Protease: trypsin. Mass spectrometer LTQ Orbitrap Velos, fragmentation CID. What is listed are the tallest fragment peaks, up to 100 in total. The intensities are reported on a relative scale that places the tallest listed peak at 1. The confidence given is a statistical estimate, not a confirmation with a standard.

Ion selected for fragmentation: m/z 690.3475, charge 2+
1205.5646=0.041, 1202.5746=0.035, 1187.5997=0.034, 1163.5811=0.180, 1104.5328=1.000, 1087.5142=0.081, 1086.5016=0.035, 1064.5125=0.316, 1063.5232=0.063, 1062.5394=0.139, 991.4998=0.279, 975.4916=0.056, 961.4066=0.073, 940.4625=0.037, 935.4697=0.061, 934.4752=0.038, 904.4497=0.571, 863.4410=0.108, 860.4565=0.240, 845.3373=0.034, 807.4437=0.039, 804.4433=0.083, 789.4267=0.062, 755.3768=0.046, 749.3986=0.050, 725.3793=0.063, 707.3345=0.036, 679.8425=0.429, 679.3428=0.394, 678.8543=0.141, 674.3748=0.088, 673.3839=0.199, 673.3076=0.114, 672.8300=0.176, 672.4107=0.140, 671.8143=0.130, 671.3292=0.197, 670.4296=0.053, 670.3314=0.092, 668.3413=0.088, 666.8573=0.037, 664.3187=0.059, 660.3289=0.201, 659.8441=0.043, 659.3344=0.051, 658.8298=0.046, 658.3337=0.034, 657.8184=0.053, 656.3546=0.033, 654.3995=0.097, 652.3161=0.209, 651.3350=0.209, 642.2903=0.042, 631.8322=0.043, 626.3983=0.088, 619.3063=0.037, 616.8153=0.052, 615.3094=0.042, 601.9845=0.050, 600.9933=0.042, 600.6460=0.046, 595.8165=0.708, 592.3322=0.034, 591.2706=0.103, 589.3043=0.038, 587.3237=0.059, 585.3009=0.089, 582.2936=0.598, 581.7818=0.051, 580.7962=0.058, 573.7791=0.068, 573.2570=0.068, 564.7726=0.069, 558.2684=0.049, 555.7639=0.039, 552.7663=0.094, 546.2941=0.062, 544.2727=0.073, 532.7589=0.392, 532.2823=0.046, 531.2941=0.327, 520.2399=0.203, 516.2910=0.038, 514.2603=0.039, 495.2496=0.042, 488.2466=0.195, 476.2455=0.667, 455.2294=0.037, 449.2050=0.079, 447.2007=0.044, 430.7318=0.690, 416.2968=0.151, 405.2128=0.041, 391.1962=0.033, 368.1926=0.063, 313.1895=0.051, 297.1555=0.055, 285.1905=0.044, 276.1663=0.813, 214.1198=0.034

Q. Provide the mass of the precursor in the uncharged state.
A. By the relation M = (m/z − 1.00728) × 2, M is 1378.680 Da.

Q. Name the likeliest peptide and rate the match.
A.
#1 FKEN(deam)LRDAETR (99%)

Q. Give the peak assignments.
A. b9 = 1104.5328; b2 = 276.1663; y7++ = 430.7318; y4 = 476.2455; b7 = 904.4497; y7 = 860.4565; b4 = 520.2399; b8++ = 488.2466; y5 = 591.2706; b9++ = 552.7663; b9-NH3 = 1087.5142; y5-H2O = 573.2570; b6 = 789.4267; b8 = 975.4916; y10++ = 616.8153; b5-H2O = 615.3094; b10 = 1205.5646; b3 = 405.2128; int(EN(deam)LR) = 514.2603

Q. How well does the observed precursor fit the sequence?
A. The m/z should be 690.3493 in theory, so the error is -2.6 ppm.

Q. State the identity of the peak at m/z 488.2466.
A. The peak at m/z 488.2466 is assigned to b8++, which represents the first 8 residues (FKENLRDA), charge 2+.